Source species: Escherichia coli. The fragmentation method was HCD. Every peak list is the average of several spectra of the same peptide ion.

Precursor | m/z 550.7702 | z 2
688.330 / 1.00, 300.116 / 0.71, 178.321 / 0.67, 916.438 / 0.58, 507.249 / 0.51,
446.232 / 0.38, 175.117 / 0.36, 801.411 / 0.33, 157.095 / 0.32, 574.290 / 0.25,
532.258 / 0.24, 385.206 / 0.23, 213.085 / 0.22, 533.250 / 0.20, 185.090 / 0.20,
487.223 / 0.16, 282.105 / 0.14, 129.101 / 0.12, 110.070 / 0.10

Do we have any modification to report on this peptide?
None.

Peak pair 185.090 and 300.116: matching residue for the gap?
The gap amounts to 115.026; the matching residue is aspartate (D) at residue mass 115.027.

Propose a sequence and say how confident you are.
1. SPDINQGVDR (0.99)

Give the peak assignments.
157.095 → a2
175.117 → y1
185.090 → b2
213.085 → int. PD
282.105 → b3-H2O
300.116 → b3
446.232 → y4
507.249 → y9++
574.290 → y5
688.330 → y6
801.411 → y7
916.438 → y8

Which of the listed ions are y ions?
y1, y4, y5, y6, y7, y8 and y9.

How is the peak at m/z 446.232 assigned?
At m/z 446.232 the ion is y4, which denotes the last 4 residues (GVDR), charge 1+.

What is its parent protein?
S-adenosylmethionine synthase (metK, P0A817), residues 100 to 109.

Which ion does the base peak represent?
Peak at m/z 688.330, assigned y6: the last 6 residues (NQGVDR), charge 1+.